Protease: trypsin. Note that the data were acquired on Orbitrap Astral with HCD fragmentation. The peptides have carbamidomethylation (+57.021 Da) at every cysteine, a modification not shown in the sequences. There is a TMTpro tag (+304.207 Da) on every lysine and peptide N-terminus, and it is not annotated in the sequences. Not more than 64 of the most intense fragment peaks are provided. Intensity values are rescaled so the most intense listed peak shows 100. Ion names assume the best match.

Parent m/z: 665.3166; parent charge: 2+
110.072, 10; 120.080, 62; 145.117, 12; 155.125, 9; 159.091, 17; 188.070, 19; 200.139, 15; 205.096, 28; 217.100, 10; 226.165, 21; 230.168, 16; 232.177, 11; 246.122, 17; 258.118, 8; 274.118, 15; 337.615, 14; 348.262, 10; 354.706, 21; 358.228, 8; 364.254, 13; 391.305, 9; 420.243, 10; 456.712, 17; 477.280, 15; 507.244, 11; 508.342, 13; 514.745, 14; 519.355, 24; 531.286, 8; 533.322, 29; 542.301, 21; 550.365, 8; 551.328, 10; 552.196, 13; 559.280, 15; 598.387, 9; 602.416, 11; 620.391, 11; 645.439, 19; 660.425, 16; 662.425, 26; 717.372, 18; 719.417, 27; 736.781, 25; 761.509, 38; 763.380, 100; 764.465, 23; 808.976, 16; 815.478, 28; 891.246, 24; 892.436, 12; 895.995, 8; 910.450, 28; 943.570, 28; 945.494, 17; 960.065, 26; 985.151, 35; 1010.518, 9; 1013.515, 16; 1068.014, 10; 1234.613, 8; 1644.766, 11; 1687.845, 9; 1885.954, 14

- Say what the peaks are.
  y1 = 205.096 | b1 = 420.243 | b2 = 533.322 | b4 = 763.380 | b5 = 910.450 | y2-H2O = 274.118 | b5-H2O = 892.436 | imm F = 120.080 | imm W = 159.091

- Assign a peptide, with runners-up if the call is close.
  #1 DLDDFQSW 98%

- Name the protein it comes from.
  Spectrin beta chain, non-erythrocytic 1 (SPTBN1, Q01082), residues 1070 to 1077.

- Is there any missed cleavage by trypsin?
  There are none.

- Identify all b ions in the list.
  b1, b2, b4 and b5.